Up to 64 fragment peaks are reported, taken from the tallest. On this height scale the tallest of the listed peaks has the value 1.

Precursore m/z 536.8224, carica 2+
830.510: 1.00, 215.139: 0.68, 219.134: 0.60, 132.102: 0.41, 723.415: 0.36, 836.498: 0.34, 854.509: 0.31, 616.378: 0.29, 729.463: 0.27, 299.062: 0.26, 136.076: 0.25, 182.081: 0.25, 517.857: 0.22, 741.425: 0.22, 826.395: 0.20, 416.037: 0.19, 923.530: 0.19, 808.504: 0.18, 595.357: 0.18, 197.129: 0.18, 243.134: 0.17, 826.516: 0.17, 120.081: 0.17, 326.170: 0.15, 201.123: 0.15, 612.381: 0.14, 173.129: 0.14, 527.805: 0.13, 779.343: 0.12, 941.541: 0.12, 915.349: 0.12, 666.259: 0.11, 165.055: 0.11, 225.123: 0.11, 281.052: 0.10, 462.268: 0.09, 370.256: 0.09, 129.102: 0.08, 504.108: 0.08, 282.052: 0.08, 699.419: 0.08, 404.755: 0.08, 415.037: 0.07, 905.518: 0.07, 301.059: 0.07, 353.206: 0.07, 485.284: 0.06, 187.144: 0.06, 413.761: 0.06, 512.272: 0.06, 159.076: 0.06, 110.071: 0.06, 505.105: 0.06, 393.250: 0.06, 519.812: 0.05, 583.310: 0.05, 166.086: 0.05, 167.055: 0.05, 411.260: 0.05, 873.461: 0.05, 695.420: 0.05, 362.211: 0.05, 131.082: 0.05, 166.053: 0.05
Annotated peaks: [(132.102, "y_1"), (201.123, "y_2-H2O"), (215.139, "a_2"), (219.134, "y_2"), (225.123, "b_2-H2O"), (243.134, "b_2"), (326.170, "b_3-H2O"), (362.211, "b_6-H2O++"), (462.268, "b_8-H2O++"), (485.284, "internal RQIS"), (595.357, "b_5-H2O"), (616.378, "y_5"), (723.415, "b_6-H2O"), (729.463, "y_6"), (741.425, "b_6"), (826.516, "a_7"), (830.510, "y_7"), (836.498, "b_7-H2O"), (854.509, "b_7"), (923.530, "b_8-H2O"), (941.541, "b_8")]
First choice: ELTIRQISL
How sure: 99%
Modifications: none | Chemical formula: C47H85N13O15 | Monoisotopic mass: 1071.6288 Da | Precursor error: +1.3 ppm | Matched intensity: 57% | Backbone bonds with an ion: 6 of 8 | Species: Homo sapiens | Measured neutral mass: 1071.630 Da

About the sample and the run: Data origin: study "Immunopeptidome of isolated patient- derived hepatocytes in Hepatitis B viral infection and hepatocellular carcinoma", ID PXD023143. Organism: Homo sapiens. The samples were not digested with a protease. Instrument: Orbitrap Fusion Lumos, HCD.